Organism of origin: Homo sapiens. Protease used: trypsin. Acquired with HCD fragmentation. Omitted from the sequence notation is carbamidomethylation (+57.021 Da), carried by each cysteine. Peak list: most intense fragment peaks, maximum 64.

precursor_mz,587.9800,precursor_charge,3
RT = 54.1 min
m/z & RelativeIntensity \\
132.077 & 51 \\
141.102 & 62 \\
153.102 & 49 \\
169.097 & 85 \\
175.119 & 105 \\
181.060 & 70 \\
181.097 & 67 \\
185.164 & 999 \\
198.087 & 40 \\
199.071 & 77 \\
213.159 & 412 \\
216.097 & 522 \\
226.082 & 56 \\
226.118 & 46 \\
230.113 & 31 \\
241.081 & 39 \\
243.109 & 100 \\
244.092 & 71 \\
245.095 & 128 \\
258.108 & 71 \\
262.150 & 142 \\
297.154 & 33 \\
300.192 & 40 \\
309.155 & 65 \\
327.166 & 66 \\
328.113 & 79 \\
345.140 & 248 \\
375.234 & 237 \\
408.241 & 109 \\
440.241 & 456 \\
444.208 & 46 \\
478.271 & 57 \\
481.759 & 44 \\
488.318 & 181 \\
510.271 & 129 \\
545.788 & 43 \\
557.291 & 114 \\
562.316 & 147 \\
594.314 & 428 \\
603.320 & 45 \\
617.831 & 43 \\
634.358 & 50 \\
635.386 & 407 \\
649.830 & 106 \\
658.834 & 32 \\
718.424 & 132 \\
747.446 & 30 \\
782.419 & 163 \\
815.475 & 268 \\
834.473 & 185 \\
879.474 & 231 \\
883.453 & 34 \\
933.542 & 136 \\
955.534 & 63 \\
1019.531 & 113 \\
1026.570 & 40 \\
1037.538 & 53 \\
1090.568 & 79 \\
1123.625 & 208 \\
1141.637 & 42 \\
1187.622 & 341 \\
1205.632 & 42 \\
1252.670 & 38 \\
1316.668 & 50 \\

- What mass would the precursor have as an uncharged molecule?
  1760.918 Da, found by subtracting 1.00728 from the m/z and multiplying the difference by 3.

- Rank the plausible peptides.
  * IVSQEPAGTPM[+15.9949]FLLSR [99%]

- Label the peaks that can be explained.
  {"185.164": "a2", "216.097": "int(SQ)", "440.241": "y7++", "594.314": "y11-H2O++", "213.159": "b2", "635.386": "y5", "1187.622": "y11-H2O", "815.475": "y7-CH4SO", "345.140": "int(SQE)", "375.234": "y3", "879.474": "y7", "488.318": "y4", "262.150": "y2", "718.424": "y6-CH4SO", "510.271": "y9-H2O++", "245.095": "int(PM[+15.9949])", "557.291": "b5", "1019.531": "y9-H2O", "408.241": "y7-CH4SO++", "175.119": "y1", "169.097": "int(PA)", "1090.568": "y10-H2O", "258.108": "int(QE)", "327.166": "int(PAGT)", "141.102": "int(PA-CO)", "1037.538": "y9", "1316.668": "y12-H2O", "226.118": "int(PAG)", "444.208": "int(VSQE)", "603.320": "y11++", "481.759": "y8-H2O++", "545.788": "y10-H2O++", "1141.637": "y11-CH4SO", "1205.632": "y11", "300.192": "b3", "198.087": "int(SQ-H2O)", "883.453": "b9", "658.834": "y12-H2O++", "230.113": "int(AGT)"}

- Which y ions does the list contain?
  y1, y2, y3, y4, y5, y7, y9 and y11.